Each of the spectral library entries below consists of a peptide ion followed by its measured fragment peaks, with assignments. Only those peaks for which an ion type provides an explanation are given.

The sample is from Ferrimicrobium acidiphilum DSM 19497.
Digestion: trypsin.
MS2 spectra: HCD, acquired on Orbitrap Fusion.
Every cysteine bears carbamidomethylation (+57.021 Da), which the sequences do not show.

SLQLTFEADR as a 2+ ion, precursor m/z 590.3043
120.081 23 imm F
173.129 100 a2
175.119 15 y1
197.128 7 internal LT-18
201.124 57 b2
214.156 7 internal LQ-28
215.140 24 internal LT
242.150 6 internal LQ
329.183 20 b3
361.183 12 y3
442.270 6 b4
481.243 30 y8-18^2+
490.229 23 y4
637.298 33 y5
738.345 79 y6
851.430 81 y7
962.475 14 y8-17
979.490 74 y8
Match confidence: 0.99

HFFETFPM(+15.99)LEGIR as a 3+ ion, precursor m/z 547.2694
245.097 15 internal PM(+15.99)
345.222 17 y3
384.226 22 y7-64^2+
416.224 100 y7^2+
474.266 14 y4
587.356 38 y5
644.280 29 b5-18
662.296 26 b5
734.382 18 y6
767.446 37 y7-64
809.364 29 b6
831.440 40 y7
Match confidence: 0.99

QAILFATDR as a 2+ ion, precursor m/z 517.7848
101.070 2 a1
172.107 7 a2
175.118 7 y1
182.092 10 b2-18
183.075 2 b2-17
199.179 1 internal IL-28
200.102 14 b2
227.174 1 internal IL
233.164 2 internal LF-28
261.158 2 internal LF
285.191 1 a3
290.146 1 y2
295.176 6 b3-18
296.160 10 b3-17
313.187 14 b3
361.696 2 y6^2+
391.193 8 y3
408.261 3 b4-18
409.245 9 b4-17
426.271 1 b4
444.222 1 y4-18
462.231 38 y4
508.781 100 precursor-18^2+
556.313 3 b5-17
591.293 1 y5-18
609.300 66 y5
722.384 51 y6
835.469 39 y7
842.449 2 b8-18
906.505 7 y8
Match confidence: 0.99

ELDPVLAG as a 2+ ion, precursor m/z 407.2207
147.076 100 y2
157.134 9 internal LA-28
169.134 65 internal PV-28
185.093 4 internal DP-28
185.129 13 internal LA
197.129 53 internal PV
213.087 8 internal DP
215.139 12 a2
225.124 9 b2-18
243.134 12 b2
260.163 7 y3
310.214 24 internal PVL
312.156 30 internal DPV
340.151 19 b3-18
358.162 15 b3
425.239 12 internal LDPV
437.204 40 b4-18
455.215 17 b4
526.289 17 a5
536.273 31 b5-18
554.284 64 b5
667.367 38 b6
Match confidence: 0.95

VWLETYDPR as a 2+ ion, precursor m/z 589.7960
136.075 6 imm Y
159.092 5 imm W
175.119 8 y1
215.139 2 internal LE-28
243.134 2 internal LE
254.161 1 y2-18
255.145 4 y2-17
258.160 22 a2
272.172 100 y2
286.155 36 b2
300.171 2 internal WL
380.148 1 internal TYD
399.240 5 b3
429.216 1 internal WLE
550.266 2 y4
651.312 12 y5
762.346 2 y6-18
780.355 27 y6
893.439 59 y7
1079.518 5 y8
Match confidence: 0.99